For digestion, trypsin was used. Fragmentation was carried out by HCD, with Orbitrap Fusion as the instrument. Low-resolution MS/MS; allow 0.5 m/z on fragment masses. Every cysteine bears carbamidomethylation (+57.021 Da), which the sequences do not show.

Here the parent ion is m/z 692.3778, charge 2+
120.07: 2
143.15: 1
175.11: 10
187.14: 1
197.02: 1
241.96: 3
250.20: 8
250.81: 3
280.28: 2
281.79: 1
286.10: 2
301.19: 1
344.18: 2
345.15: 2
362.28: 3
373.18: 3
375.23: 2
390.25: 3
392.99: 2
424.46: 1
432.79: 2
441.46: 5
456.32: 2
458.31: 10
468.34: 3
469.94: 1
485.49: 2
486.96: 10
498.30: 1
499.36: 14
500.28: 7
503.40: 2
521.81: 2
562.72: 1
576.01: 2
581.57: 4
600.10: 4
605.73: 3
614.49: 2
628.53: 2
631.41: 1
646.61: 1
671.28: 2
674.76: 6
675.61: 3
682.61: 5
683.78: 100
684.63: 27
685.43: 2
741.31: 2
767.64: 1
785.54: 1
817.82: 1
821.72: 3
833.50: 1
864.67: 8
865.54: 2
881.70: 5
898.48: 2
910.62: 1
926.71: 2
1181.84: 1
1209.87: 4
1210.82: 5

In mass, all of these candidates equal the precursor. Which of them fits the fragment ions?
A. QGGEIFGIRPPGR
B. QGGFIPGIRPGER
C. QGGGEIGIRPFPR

B, i.e. QGGFIPGIRPGER.

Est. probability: 98%
Assignments:
- 175.11: y1
- 458.31: y4
- 614.49: y5
- 392.99: y7(2+)
- 881.70: y8
- 628.53: y12(2+)
- 390.25: b4
- 926.71: b9
- 1209.87: b12
- 286.10: y2-H2O
- 864.67: y8-NH3
- 373.18: b4-NH3
- 362.28: a4
- 683.78: precursor-H2O(2+)
- 120.07: imm(F)
- 865.54: y8-NH3 isotope